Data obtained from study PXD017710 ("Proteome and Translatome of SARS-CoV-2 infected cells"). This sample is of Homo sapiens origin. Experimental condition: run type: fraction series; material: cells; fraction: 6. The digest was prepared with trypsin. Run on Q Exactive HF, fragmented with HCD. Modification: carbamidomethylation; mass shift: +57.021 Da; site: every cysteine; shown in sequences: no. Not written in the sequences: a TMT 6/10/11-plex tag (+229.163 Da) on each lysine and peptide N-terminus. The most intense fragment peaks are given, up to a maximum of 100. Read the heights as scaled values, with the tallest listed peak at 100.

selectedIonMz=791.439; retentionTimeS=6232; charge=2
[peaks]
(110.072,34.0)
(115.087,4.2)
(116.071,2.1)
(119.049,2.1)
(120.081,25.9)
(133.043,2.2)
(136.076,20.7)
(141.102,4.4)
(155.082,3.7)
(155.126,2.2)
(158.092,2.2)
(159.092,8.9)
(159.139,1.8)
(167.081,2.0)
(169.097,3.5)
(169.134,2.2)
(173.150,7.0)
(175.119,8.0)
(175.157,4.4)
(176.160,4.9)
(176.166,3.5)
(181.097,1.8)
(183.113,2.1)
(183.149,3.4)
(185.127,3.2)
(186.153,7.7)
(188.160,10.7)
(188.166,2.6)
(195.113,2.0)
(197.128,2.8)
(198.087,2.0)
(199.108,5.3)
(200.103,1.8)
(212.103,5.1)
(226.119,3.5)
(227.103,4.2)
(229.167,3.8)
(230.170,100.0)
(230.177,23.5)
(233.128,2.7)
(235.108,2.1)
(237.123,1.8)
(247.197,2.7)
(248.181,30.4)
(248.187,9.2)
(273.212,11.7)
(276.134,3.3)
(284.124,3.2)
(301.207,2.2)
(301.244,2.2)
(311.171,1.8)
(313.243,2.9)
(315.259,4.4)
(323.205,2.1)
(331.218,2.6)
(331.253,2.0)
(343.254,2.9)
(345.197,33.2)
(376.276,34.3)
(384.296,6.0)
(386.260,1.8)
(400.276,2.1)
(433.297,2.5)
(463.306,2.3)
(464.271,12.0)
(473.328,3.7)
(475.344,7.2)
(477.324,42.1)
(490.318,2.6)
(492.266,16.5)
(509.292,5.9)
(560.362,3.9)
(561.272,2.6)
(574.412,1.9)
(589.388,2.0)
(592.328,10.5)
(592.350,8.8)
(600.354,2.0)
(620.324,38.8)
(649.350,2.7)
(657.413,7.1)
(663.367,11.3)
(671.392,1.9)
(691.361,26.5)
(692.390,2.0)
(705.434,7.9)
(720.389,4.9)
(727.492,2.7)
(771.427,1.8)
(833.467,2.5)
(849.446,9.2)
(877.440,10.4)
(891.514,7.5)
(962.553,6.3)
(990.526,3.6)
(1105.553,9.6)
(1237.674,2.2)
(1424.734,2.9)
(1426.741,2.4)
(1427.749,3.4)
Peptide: DFQAWLDTK (prob. 99%)
Monoisotopic mass: 1580.8604 Da; Share of listed intensity explained: 53%; Cleavages seen: 8 of 8; Source protein: Dystonin (DST, Q03001); Protein positions: 4857-4865; Species: Homo sapiens; Precursor neutral mass: 1580.863 Da; Stretches of unproven order: none
Explained peaks: F immonium = 120.081; W immonium = 159.092; intact tag = 230.170; b1 = 345.197; y1 = 376.276; a2 = 464.271; y2 = 477.324; b2 = 492.266; a3 = 592.328; y3 = 592.350; b3 = 620.324; a4 = 663.367; b4 = 691.361; y4 = 705.434; a5 = 849.446; b5 = 877.440; y5 = 891.514; y6 = 962.553; b6 = 990.526; b7 = 1105.553; y8 = 1237.674